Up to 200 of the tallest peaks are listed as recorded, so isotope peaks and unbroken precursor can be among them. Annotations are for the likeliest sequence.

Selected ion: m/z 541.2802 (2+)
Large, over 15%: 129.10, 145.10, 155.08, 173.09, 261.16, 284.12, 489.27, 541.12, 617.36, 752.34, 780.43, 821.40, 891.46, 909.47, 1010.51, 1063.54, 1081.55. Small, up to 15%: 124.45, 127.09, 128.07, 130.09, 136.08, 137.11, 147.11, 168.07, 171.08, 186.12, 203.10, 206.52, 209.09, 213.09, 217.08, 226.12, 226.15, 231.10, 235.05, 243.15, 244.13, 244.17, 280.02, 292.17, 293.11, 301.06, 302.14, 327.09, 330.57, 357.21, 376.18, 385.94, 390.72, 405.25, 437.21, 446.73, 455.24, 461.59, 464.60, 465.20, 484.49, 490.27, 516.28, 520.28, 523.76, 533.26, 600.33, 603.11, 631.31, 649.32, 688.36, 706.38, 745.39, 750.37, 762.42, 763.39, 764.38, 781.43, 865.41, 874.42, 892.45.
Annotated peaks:
147.11: y1
261.16: y2
376.18: y3
489.27: y4
617.36: y5
780.43: y6
390.72: y6²⁺
909.47: y7
455.24: y7²⁺
1010.51: y8
173.09: b2
302.14: b3
465.20: b4
706.38: b6
821.40: b7
129.10: y1-H2O
130.09: y1-NH3
243.15: y2-H2O
244.13: y2-NH3
600.33: y5-NH3
762.42: y6-H2O
763.39: y6-NH3
891.46: y7-H2O
892.45: y7-NH3
155.08: b2-H2O
284.12: b3-H2O
688.36: b6-H2O
145.10: a2
437.21: a4
1081.55: precursor
203.10: internal-TE-CO
213.09: internal-TE-H2O
231.10: internal-TE
292.17: internal-YK
293.11: internal-EY
357.21: internal-KID
405.25: internal-YKI
520.28: internal-YKID
136.08: Imm-Y
490.27: y4 M+1
781.43: y6 M+1
Top hit: ATEYKIDNK (99%)
Formula: C47H76N12O17; Matched intensity: 71%; Protein: 20 kDa chaperonin (PF3D7_1333000, Q8IDZ8); Protein positions: 47-55; Precursor neutral mass: 1080.546 Da; Residues whose order the peaks leave open: none

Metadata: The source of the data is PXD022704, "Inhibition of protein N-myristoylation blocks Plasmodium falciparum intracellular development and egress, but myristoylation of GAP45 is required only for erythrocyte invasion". The sample was sourced from Plasmodium falciparum 3D7. Sample conditions: strain: 3D7; material: schizont-stage parasites (saponin-lysed infected erythrocytes); treatment: vehicle (DMSO); time: 11 hours labelling, 34 to 45 hours post-invasion; medium: RPMI 1640 with Albumax II; extract: YnMyr-labelled proteins, neutravidin enriched. The protease here was trypsin. The instrument in this experiment was Q Exactive.